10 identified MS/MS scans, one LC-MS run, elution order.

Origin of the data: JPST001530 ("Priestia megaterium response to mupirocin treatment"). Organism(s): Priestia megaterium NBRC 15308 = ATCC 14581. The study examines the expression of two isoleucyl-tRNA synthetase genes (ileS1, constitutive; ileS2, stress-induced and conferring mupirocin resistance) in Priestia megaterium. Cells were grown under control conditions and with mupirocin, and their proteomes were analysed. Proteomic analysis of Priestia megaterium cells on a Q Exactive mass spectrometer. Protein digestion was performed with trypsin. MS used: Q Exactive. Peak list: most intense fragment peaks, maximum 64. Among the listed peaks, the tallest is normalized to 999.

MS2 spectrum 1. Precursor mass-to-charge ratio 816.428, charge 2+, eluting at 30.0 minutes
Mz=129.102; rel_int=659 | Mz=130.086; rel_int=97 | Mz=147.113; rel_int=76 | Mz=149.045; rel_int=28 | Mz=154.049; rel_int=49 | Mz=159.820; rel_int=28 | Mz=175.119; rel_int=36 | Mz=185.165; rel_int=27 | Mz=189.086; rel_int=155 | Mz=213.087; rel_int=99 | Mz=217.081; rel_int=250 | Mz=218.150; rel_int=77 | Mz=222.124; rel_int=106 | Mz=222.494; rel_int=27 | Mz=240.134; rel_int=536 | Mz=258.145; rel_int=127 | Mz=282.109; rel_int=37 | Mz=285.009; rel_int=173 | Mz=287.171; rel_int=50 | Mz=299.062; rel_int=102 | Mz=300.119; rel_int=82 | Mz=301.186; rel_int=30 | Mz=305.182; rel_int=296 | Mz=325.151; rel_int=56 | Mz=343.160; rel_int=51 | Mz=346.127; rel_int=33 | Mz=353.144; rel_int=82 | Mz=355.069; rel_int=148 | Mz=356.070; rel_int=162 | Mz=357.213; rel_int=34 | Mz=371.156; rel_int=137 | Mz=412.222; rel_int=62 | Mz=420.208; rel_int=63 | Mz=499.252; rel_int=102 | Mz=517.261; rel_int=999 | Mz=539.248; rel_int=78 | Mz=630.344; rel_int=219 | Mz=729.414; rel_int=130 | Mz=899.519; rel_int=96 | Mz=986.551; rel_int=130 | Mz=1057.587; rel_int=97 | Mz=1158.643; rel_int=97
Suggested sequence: SEEKTASGIVLPDSAK, secure, 99%
Calculated mass: 1630.8414 Da; Protein's organism: Priestia megaterium; Residues whose order the peaks leave open: S1-E2, G8-I9
Ions assigned: 517.261 y5, 129.102 y1-H2O, 240.134 int. EK-H2O, 305.182 y3, 217.081 b2, 630.344 y6, 189.086 a2, 371.156 int. PDSA, 729.414 y7, 986.551 y10, 258.145 int. EK, 499.252 y5-H2O, 213.087 int. PD, 130.086 y1-NH3, 1057.587 y11, 1158.643 y12, 899.519 y9, 300.119 int. PDS, 218.150 y2, 147.113 y1, 420.208 y4, 287.171 y3-H2O, 282.109 int. PDS-H2O, 357.213 int. SGIV, 346.127 b3, 301.186 int. KTA

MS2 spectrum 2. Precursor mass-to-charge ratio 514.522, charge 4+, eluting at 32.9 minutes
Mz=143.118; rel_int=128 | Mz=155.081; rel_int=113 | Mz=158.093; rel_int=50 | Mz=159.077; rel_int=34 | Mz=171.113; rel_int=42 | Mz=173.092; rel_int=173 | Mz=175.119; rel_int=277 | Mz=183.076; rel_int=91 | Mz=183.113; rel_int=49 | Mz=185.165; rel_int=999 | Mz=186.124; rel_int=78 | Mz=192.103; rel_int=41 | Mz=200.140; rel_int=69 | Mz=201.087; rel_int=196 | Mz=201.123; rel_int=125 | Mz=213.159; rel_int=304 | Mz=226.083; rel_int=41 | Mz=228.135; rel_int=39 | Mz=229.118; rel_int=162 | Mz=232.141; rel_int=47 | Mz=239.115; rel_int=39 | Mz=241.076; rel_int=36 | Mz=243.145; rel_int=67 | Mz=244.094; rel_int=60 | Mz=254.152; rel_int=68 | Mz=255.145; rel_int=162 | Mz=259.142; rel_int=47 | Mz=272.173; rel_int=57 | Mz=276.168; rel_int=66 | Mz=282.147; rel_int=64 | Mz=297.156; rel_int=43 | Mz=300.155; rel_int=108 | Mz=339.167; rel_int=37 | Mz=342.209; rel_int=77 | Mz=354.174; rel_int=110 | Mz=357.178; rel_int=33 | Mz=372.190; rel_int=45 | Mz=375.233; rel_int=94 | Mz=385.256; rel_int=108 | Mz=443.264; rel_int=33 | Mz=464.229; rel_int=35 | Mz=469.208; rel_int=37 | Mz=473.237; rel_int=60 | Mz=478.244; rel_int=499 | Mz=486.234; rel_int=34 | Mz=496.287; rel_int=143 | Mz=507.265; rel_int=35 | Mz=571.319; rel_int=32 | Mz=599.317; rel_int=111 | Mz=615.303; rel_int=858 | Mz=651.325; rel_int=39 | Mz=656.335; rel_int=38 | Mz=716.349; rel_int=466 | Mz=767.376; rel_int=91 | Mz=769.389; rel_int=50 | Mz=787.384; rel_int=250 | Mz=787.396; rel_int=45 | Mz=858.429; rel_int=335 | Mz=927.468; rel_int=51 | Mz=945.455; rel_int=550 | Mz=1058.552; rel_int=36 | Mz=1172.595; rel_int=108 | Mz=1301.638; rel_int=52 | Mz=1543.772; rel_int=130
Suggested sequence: IVEAVGGKENISAATHCVTR, secure, 99%
Calculated mass: 2054.0579 Da; Protein's organism: Priestia megaterium; Residues whose order the peaks leave open: I1-V2, A4-V5, G6-K8
Ions assigned: 185.165 a2, 615.303 y5, 945.455 y9, 478.244 y4, 716.349 y6, 858.429 y8, 213.159 b2, 175.119 y1, 787.384 y7, 201.087 int. EA, 173.092 int. AT, 229.118 int. VE, 1543.772 y15, 143.118 int. AV-CO, 201.123 int. IS, 155.081 int. AT-H2O, 599.317 b12^2, 300.155 int. VEA, 1172.595 y11, 375.233 y3, 183.076 int. EA-H2O, 186.124 int. GK, 342.209 b3, 200.140 int. NI-CO, 243.145 int. GGK, 276.168 y2, 282.147 int. VEA-H2O, 244.094 int. EN, 473.237 y9^2, 1301.638 y12, 158.093 y1-NH3, 769.389 y7-H2O, 183.113 int. IS-H2O, 259.142 y2-NH3, 372.190 int. KEN, 171.113 int. AV, 226.083 int. EN-H2O, 651.325 y12^2, 228.135 int. NI, 239.115 int. TH, 339.167 int. ENI-H2O, 1058.552 y10, 241.076 int. HC, 464.229 y9-H2O^2, 159.077 int. SA, 357.178 int. ENI

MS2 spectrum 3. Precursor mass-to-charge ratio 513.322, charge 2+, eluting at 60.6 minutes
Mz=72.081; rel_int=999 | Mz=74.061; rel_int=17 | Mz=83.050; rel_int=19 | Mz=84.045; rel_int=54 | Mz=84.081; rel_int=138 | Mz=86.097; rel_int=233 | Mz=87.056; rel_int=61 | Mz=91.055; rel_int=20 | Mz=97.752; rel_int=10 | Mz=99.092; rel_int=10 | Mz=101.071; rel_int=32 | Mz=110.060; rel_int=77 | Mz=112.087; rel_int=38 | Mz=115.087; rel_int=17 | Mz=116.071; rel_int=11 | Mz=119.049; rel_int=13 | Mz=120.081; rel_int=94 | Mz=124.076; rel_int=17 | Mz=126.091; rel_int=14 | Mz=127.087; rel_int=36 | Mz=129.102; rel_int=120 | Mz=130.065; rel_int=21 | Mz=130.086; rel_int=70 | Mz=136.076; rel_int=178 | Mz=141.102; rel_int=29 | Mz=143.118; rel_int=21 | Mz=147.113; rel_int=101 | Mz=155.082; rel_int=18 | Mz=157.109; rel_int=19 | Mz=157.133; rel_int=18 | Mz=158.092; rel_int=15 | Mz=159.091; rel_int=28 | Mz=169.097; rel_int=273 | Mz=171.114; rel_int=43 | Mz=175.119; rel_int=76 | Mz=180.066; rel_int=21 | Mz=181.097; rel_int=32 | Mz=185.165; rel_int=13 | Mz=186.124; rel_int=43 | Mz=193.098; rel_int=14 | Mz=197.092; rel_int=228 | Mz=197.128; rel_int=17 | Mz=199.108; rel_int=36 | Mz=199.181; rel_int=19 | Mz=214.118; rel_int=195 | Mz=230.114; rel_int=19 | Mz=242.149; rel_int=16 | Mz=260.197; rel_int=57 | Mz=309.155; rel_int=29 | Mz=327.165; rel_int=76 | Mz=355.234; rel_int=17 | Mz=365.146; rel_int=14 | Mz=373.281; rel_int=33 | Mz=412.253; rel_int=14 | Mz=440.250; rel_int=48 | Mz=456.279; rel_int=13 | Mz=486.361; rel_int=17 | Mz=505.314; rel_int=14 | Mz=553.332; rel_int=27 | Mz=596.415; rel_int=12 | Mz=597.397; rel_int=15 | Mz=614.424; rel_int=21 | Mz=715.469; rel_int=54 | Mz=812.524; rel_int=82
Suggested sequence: VNPTQLLLK, secure, 99%
Calculated mass: 1024.6281 Da; Protein's organism: Priestia megaterium; Residues whose order the peaks leave open: V1-N2
Ions assigned: 72.081 immonium V, 86.097 immonium L/I, 197.092 b2-NH3, 214.118 b2, 84.081 immonium K-NH3, 129.102 y1-H2O, 147.113 y1, 812.524 y7, 327.165 int. PTQ, 130.086 y1-NH3, 87.056 immonium N, 260.197 y2, 715.469 y6, 84.045 immonium Q-NH3, 440.250 int. PTQL, 186.124 a2, 171.114 int. PT-CO, 199.108 int. PT, 373.281 y3, 181.097 int. PT-H2O, 101.071 immonium Q, 309.155 int. PTQ-H2O, 553.332 int. PTQLL, 614.424 y5, 230.114 int. TQ, 486.361 y4, 355.234 int. QLL, 74.061 immonium T, 242.149 int. QL, 597.397 y5-NH3, 456.279 int. TQLL

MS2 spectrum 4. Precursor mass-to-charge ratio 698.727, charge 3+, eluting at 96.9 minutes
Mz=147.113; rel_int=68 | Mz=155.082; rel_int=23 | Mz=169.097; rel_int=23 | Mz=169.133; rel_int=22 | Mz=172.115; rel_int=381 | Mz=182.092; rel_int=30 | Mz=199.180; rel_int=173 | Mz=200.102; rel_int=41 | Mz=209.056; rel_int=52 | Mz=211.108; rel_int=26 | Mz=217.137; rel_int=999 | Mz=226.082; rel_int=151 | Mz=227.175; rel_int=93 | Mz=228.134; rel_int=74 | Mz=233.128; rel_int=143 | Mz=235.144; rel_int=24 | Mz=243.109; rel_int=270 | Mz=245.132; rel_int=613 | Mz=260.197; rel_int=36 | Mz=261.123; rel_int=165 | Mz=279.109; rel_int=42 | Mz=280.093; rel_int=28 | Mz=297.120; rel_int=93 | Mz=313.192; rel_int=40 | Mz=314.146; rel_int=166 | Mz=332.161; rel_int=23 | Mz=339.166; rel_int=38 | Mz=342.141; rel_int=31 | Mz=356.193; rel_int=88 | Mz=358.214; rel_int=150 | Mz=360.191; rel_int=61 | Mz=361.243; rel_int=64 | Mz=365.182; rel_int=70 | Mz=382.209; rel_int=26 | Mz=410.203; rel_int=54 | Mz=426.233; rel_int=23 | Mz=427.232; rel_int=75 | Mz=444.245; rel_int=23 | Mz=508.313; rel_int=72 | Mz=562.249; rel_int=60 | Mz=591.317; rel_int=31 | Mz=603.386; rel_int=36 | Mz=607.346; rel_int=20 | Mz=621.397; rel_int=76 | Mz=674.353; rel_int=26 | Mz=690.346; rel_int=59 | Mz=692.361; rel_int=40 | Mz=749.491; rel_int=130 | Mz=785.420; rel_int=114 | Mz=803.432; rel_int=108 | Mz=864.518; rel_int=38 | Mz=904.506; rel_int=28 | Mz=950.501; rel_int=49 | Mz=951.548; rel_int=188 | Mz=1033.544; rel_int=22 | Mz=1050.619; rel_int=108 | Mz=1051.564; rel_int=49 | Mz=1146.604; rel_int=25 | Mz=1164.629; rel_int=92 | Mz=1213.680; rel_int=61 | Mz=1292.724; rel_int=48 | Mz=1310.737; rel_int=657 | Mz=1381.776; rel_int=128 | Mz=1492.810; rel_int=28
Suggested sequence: MLILNQAPYVSDKLFTLK, secure, 99%
Calculated mass: 2093.1595 Da; Protein's organism: Priestia megaterium; Residues whose order the peaks leave open: M1-L2, L4-Q6
Ions assigned: 217.137 a2, 1310.737 y11, 245.132 b2, 243.109 int. NQ, 951.548 y8, 199.180 int. LI-CO, 314.146 int. NQA, 261.123 int. PY, 358.214 b3, 233.128 int. PY-CO, 749.491 y6, 1381.776 y12, 785.420 b14-NH3^2, 803.432 y14-H2O^2, 1050.619 y9, 227.175 int. LI, 356.193 int. LNQ, 621.397 y5, 427.232 int. LNQA, 228.134 int. LN, 508.313 y4, 147.113 y1, 361.243 y3, 1213.680 y10, 360.191 int. PYV, 562.249 int. PYVSD, 690.346 int. PYVSDK, 1292.724 y11-H2O, 200.102 int. QA, 864.518 y7, 603.386 y5-H2O, 260.197 y2, 1492.810 y13-NH3, 332.161 int. APY, 444.245 int. SDKL, 169.097 int. AP, 607.346 y10^2

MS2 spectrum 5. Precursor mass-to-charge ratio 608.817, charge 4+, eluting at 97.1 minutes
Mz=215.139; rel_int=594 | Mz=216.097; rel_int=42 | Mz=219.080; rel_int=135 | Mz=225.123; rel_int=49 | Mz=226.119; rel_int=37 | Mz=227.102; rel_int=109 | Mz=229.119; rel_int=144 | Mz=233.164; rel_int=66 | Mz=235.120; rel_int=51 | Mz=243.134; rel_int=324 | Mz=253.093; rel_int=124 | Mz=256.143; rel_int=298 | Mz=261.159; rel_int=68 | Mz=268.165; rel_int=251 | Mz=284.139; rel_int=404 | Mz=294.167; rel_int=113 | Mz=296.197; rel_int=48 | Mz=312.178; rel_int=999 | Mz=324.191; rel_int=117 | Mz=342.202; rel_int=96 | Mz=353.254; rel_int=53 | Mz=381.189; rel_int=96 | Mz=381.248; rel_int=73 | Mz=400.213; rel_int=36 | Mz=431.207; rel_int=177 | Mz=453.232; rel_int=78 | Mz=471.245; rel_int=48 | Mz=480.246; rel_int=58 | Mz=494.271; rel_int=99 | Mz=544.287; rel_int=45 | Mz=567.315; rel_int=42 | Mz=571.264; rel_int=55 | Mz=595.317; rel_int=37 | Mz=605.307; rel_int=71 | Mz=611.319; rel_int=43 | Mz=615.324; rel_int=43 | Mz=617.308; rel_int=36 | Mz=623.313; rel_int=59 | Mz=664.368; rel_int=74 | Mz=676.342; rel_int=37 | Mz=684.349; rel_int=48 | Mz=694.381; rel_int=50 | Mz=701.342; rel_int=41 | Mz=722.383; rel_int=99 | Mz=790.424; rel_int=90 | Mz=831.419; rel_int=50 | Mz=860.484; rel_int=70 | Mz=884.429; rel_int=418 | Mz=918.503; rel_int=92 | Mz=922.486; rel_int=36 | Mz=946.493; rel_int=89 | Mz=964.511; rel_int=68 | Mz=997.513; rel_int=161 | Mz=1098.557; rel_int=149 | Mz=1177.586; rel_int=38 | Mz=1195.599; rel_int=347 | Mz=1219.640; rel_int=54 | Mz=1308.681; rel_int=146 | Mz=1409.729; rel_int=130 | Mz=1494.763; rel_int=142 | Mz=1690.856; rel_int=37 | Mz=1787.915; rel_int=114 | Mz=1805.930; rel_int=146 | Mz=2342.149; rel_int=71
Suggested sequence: DMPAVLPEGLTIGCIPLREDHR, probable, 90%
Calculated mass: 2431.2352 Da; Protein's organism: Priestia megaterium; Residues whose order the peaks leave open: D1-L6, P7-E8, G9-L10, G13-I15, P16-D20, H21-R22
Ions assigned: 312.178 y2, 1195.599 y10, 268.165 int. PAV, 1308.681 y11, 1805.930 y16, 219.080 a2, 1409.729 y12, 1787.915 y16-H2O, 294.167 y2-H2O, 790.424 y14^2, 453.232 y7-NH3^2, 381.248 int. PAVL, 1219.640 b12-H2O, 1177.586 y10-H2O, 1690.856 y15-H2O, 922.486 y7

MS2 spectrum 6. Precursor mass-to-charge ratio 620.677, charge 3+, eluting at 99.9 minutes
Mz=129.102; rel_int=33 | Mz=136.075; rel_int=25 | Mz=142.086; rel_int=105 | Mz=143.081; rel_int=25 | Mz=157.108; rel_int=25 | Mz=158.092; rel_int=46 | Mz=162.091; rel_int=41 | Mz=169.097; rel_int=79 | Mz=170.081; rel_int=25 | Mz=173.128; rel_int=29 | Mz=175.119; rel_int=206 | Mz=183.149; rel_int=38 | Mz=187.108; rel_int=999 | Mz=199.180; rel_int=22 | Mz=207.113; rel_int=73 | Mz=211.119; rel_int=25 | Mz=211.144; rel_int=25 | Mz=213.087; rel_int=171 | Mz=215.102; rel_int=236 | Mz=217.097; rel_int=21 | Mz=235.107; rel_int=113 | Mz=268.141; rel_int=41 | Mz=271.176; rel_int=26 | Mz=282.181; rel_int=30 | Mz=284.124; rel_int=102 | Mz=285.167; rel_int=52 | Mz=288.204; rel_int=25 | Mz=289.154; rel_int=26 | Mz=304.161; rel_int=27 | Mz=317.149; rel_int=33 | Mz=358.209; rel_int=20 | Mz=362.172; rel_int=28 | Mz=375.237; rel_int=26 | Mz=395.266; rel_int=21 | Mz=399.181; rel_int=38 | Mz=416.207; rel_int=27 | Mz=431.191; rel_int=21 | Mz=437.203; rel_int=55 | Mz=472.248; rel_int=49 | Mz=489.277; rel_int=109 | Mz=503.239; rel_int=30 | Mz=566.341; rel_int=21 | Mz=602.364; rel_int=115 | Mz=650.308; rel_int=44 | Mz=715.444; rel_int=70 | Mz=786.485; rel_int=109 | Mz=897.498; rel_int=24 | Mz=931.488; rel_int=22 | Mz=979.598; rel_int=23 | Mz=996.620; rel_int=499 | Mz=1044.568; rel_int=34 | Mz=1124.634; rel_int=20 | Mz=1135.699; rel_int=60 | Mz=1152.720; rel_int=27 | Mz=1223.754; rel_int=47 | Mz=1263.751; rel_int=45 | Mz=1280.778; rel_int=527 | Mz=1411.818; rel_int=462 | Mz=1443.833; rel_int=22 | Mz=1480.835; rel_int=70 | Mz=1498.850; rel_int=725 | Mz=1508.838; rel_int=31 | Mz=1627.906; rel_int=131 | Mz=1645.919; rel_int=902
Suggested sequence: DVFSMGARPIALLNSLR, secure, 99%
Calculated mass: 1859.0087 Da; Protein's organism: Priestia megaterium; Residues whose order the peaks leave open: D1-V2, P9-I10
Ions assigned: 187.108 a2, 1645.919 y15, 1498.850 y14, 1280.778 y12, 996.620 y9, 1411.818 y13, 215.102 b2, 175.119 y1, 1627.906 y15-H2O, 602.364 y5, 235.107 int. FS, 786.485 y7, 489.277 y4, 207.113 int. FS-CO, 715.444 y6, 1480.835 y14-H2O, 1135.699 y10-NH3, 285.167 int. GAR, 472.248 y4-NH3, 1223.754 y11, 158.092 y1-NH3, 1263.751 y12-NH3, 183.149 int. PI-CO, 282.181 int. PIA, 362.172 b3, 416.207 int. MGAR, 1152.720 y10, 271.176 y2-NH3, 375.237 y3, 211.144 int. PI, 288.204 y2, 157.108 y1-H2O, 979.598 y9-NH3, 431.191 b4-H2O, 217.097 int. FS-H2O, 395.266 int. PIAL, 358.209 y3-NH3

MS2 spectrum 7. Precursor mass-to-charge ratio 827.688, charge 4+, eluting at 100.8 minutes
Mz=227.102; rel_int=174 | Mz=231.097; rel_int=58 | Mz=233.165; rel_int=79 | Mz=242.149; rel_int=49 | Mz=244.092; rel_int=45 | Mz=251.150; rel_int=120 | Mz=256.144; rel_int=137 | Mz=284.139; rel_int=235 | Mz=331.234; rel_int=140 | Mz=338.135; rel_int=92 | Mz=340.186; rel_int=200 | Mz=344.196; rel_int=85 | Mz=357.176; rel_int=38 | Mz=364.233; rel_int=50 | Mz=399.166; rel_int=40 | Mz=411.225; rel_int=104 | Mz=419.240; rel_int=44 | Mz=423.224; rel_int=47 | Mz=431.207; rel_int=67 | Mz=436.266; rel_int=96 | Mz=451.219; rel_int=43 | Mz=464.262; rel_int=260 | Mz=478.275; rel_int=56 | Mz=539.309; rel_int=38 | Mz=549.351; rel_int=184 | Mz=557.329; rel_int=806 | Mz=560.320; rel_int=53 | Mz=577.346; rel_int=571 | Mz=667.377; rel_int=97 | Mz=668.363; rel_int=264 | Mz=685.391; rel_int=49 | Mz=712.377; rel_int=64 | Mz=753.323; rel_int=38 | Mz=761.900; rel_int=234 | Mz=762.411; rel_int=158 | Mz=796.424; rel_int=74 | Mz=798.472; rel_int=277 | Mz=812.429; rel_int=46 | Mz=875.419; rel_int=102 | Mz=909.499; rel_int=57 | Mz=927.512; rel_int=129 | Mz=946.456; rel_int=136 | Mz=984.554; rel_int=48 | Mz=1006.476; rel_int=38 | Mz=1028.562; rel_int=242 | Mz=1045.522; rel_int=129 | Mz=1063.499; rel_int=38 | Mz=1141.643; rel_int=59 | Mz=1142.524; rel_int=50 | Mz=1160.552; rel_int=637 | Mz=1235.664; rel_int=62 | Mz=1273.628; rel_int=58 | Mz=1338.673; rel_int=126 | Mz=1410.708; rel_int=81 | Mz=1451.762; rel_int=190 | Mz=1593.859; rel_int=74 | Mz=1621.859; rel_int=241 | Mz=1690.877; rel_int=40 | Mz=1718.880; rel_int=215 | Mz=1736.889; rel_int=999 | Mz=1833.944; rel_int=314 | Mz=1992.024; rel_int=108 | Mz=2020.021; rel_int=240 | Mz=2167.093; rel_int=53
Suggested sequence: VNIHLPGPGVGGHCIAVDPWFLTELQPELAK, secure, 99%
Calculated mass: 3306.7223 Da; Protein's organism: Priestia megaterium; Residues whose order the peaks leave open: V1-H4, P6-V10, G11-H13, P27-E28, L29-K31
Ions assigned: 1736.889 b18, 557.329 y5, 577.346 b5, 1833.944 b19, 798.472 y7, 668.363 y6-NH3, 464.262 b4, 1028.562 y9, 1621.859 b17, 2020.021 b20, 284.139 int. PW, 761.900 b16^2, 1718.880 b18-H2O, 340.186 int. PEL, 1451.762 b15, 549.351 a5, 227.102 int. PE, 331.234 y3, 256.144 int. PW-CO, 927.512 y8, 1338.673 b14, 251.150 int. IH, 1992.024 a20, 411.225 int. PELA, 667.377 y6-H2O, 436.266 a4, 1593.859 a17, 431.207 int. PWF, 1235.664 b13, 1141.643 y10, 231.097 int. TE, 909.499 y8-H2O, 478.275 int. NIHL, 2167.093 b21, 560.320 b5-NH3, 364.233 int. IHL, 242.149 int. LQ, 685.391 y6, 984.554 b10, 399.166 int. DPW

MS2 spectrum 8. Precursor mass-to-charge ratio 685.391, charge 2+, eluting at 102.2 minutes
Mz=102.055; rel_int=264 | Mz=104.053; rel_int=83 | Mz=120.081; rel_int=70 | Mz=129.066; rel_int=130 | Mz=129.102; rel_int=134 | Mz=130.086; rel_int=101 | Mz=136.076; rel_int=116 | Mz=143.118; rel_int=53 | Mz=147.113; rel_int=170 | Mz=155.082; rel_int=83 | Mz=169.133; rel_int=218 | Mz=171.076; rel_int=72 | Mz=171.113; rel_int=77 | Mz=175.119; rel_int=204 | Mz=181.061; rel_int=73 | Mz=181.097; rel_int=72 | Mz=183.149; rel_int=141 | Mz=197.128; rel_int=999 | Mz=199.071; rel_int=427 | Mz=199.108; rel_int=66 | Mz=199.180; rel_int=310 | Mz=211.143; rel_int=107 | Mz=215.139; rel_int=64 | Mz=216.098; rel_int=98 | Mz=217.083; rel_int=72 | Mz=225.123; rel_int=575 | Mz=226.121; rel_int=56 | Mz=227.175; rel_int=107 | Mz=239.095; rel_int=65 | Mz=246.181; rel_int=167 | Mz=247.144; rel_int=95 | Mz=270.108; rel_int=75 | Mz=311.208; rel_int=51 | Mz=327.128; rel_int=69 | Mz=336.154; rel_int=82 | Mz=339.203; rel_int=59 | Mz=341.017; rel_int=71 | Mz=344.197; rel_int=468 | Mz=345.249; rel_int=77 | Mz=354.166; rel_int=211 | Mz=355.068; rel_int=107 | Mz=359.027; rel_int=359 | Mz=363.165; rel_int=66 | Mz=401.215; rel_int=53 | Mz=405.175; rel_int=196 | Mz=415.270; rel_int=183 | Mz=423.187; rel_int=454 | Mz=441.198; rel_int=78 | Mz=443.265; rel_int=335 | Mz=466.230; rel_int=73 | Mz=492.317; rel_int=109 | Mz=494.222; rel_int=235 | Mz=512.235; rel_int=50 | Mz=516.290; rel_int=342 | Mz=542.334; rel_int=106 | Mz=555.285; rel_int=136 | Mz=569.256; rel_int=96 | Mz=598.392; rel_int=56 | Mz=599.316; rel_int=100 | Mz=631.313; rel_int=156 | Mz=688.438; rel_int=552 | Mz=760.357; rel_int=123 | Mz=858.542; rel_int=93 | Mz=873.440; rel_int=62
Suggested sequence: (-17.03)-QIESAGIPVFVVK, secure, 99%
Calculated mass: 1368.7653 Da; Protein's organism: Priestia megaterium; Residues whose order the peaks leave open: Q1-I2, P8-V9
Ions assigned: 197.128 a2, 225.123 b2, 688.438 y6, 344.197 int. PVF, 423.187 b4-H2O, 443.265 int. PVFV, 102.055 immonium E, 494.222 b5-H2O, 354.166 b3, 147.113 y1, 246.181 y2, 129.102 y1-H2O, 492.317 y4, 542.334 int. PVFVV, 130.086 y1-NH3, 216.098 int. SAG, 569.256 b6, 858.542 y8, 336.154 b3-H2O, 441.198 b4, 345.249 y3, 120.081 immonium F, 339.203 int. AGIP, 512.235 b5
Looks chimeric with: EAPTLVNIPLMLEDGANVR (3+, m/z 684.70): 175.119 y1, 516.290 y5, 631.313 y6, 760.357 y7, 873.440 y8

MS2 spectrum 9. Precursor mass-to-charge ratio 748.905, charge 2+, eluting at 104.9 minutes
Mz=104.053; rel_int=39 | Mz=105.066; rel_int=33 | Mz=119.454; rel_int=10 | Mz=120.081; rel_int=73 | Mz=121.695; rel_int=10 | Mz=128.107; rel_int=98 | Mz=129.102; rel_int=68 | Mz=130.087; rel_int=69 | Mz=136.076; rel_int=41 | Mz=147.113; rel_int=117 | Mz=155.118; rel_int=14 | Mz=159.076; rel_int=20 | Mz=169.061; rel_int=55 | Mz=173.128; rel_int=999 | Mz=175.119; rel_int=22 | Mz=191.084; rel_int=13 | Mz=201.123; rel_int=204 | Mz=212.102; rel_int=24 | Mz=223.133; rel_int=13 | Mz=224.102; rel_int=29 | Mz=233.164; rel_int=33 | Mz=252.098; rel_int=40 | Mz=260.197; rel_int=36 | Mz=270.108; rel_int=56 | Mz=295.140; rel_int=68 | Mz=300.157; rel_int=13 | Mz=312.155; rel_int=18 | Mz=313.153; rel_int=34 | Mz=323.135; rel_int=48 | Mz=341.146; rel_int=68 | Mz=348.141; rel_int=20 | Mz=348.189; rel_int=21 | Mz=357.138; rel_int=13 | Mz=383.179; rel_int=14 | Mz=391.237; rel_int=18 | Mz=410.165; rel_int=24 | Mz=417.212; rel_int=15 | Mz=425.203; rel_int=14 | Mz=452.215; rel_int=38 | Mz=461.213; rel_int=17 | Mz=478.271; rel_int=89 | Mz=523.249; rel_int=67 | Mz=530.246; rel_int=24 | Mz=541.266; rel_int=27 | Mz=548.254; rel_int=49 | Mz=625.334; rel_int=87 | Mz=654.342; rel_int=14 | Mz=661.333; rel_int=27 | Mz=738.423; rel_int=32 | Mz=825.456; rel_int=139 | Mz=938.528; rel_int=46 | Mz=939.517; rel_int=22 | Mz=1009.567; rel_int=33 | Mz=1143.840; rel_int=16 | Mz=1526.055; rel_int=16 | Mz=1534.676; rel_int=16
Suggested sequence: SIEGTALSLFSMIK, secure, 99%
Calculated mass: 1495.7956 Da; Protein's organism: Priestia megaterium; Residues whose order the peaks leave open: S1-I2, E3-T5
Ions assigned: 173.128 a2, 201.123 b2, 825.456 y7, 147.113 y1, 478.271 y4, 625.334 y5, 120.081 immonium F, 130.087 y1-NH3, 129.102 y1-H2O, 938.528 y8, 104.053 immonium M, 260.197 y2, 1009.567 y9, 738.423 y6, 541.266 b6-H2O, 348.189 int. SLF, 159.076 int. GT, 312.155 b3-H2O, 391.237 y3, 654.342 b7-H2O, 300.157 int. IEG

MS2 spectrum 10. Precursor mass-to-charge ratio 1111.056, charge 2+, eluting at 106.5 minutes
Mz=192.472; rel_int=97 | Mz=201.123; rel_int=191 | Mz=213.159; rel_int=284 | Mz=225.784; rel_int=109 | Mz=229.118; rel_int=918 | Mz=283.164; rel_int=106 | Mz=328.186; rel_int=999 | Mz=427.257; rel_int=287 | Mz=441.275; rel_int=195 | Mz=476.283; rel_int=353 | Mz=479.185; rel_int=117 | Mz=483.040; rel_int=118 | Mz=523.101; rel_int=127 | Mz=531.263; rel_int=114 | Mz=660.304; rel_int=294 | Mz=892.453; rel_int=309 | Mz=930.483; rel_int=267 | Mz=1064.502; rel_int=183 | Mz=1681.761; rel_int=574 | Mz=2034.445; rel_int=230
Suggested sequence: VEVVIPDEYLGDIMGDITSR, probable, 90%
Calculated mass: 2220.0984 Da; Protein's organism: Priestia megaterium; Residues whose order the peaks leave open: V1-E2, P6-L10, G11-D12, I13-D16, I17-R20
Ions assigned: 328.186 b3, 229.118 b2, 1681.761 y15, 476.283 y4, 892.453 y8, 427.257 b4, 213.159 int. VI, 201.123 a2, 1064.502 y10